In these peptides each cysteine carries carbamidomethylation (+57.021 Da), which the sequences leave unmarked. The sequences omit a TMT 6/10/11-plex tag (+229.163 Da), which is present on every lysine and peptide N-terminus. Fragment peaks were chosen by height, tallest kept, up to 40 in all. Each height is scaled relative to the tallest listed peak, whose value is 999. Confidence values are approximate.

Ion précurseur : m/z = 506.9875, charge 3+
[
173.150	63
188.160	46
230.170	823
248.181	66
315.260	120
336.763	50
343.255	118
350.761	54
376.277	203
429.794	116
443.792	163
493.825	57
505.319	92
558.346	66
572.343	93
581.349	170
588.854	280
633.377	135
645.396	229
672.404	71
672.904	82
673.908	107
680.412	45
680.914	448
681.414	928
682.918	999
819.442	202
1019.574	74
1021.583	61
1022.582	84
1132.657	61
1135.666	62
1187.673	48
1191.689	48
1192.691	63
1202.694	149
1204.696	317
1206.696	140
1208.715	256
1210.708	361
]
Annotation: 376.277 -> y1 +K; 505.319 -> y2 +E; 633.377 -> y3 +Q; 819.442 -> y5 +GE; 588.854 -> y6 2+ +K; 343.255 -> b1 +I; 350.761 -> b2 2+ +K; 443.792 -> b4 2+ +GE; 572.343 -> b6 2+ +QE; 315.260 -> a1; 230.170 -> cleaved tag
Best hit: IKGEQEK
Probability: 80%
Not ruled out: LKGEQEK (15%)
Mass alone cannot separate the I and L versions.
Measured neutral mass: 1517.941 Da

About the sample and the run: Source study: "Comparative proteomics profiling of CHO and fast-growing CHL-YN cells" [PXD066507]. Derived from Cricetulus griseus. Recorded for this sample: tmt channels: CHO-K1-IgG cells, CHL-YN-IgG cells, lung tissue (triplicates); fraction: 12. The protease here was trypsin. For these measurements the instrument was Orbitrap Fusion Lumos and fragmentation was done by HCD.